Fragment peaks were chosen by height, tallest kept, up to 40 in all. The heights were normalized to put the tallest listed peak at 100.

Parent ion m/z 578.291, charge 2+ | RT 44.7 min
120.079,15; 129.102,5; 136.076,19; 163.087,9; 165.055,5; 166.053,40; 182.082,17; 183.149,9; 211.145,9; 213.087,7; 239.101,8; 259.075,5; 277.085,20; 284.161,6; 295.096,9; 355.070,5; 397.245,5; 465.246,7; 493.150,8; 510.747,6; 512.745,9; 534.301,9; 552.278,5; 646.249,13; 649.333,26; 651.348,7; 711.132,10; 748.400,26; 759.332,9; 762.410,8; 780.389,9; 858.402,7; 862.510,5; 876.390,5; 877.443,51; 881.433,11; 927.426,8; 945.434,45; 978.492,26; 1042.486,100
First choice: IPSVLHDVEM(ox)
ID confidence: 99%
Explained intensity: 62%
Backbone bonds with an ion: 8 of 9
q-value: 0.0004
Taxon: Homo sapiens
Observed mass: 1154.567 Da
Order taken from the database: H6-D7
Peak labels:
166.053  y1
295.096  y2
646.249  y5
759.332  y6
858.402  y7
945.434  y8
1042.486  y9
211.145  b2
397.245  b4
762.410  b7
277.085  y2-18
881.433  y8-64
927.426  y8-18
978.492  y9-64
512.745  y9-18^2+
183.149  a2
284.161  PSV internal
465.246  VLHD internal
534.301  PSVLH internal
649.333  PSVLHD internal

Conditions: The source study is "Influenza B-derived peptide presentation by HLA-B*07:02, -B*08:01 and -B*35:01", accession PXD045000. The sample derives from Homo sapiens. The study identifies influenza B virus peptides presented by HLA-B*07:02, -B*08:01 and -B*35:01, using C1R B-lymphoblastoid cells transfected with each allele, infected with influenza B or left uninfected, and profiling HLA class I immunopeptidomes. This deposit holds the uninfected C1R.B*07:02 and C1R.B*35:01 samples, each split into 9 peptide fraction pools. Sample details: strain: C1R.B*35:01; material: B-lymphoblastoid cells; genotype: transfected with HLA-B*35:01; treatment: uninfected; extract: HLA class I peptides immunopurified with W6/32 antibody; fraction: pool 4. Data were acquired on peptides that had not been treated with a protease. Instrument used: Q Exactive.